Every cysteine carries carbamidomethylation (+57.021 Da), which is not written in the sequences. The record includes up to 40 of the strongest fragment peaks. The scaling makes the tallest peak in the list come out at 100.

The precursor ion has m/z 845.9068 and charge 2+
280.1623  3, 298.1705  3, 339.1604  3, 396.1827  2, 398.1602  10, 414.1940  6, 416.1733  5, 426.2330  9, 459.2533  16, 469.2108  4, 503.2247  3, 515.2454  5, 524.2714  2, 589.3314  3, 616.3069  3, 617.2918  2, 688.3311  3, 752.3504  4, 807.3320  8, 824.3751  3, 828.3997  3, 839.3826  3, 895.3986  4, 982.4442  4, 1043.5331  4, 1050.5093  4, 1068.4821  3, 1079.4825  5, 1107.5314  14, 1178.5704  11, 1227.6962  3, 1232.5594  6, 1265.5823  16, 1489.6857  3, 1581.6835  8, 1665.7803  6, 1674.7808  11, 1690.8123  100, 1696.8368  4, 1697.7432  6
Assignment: PSLQPWSASYDPGSAK, probability 90%
PTMs: none
Precursor mass error: -0.5 ppm
Explained intensity: 22%
Bonds covered: 6 of 15
Protein match: Carbonic anhydrase 3 (Ca3, P16015)
Protein positions: 42-57
Organism: Mus musculus
Precursor neutral mass: 1689.799 Da
Residues the ladder does not order: P1-L3, P5-W6, S9-D11, P12-K16
Fragment matches: [(280.1623, "b3-H2O"), (298.1705, "b3"), (426.2330, "b4"), (459.2533, "y5"), (688.3311, "y13-H2O^2"), (824.3751, "y8"), (895.3986, "y9"), (982.4442, "y10"), (1232.5594, "b11"), (1265.5823, "y12"), (1489.6857, "y14-NH3")]

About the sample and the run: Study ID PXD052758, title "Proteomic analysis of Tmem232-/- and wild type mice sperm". Source species: Mus musculus. Sperm lysed in 8 M urea with protease inhibitors, sonicated, BCA-quantified, trypsin-digested, TMT-labelled; UPLC coupled to timsTOF Pro; MaxQuant search against UniProt mouse. Experimental condition: material: sperm from caudal epididymis; time: 8 weeks old; multiplexed genotypes: Tmem232 knockout and wild type. Peptides were produced with trypsin as the protease. The mass spectrometer was timsTOF Pro. These are deconvoluted peaks, so an ion of higher charge, the precursor included, can appear at its 1+ m/z.